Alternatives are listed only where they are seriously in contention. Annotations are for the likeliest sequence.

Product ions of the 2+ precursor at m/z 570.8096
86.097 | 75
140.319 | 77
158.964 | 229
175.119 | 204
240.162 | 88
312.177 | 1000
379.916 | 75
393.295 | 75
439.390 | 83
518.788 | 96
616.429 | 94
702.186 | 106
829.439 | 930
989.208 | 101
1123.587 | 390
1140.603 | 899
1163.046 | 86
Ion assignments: [(175.119, "y1 +R"), (312.177, "y2 +H"), (829.439, "b8"), (518.788, "y9-NH3++"), (86.097, "Imm-L/I")]
Peptide candidates:
1. SSLKGDQLHR (prob. 60%)

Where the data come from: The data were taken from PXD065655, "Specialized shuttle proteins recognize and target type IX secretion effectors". The material is from Flavobacterium johnsoniae. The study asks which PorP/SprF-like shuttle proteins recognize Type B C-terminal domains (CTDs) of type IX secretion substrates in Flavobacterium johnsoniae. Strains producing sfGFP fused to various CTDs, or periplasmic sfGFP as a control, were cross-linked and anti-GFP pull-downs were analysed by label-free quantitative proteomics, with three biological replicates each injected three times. Digestion of the proteins employed trypsin. MS instrument: Q Exactive Plus. Processing: isotope clusters collapsed and converted to charge 1; other peaks left as measured.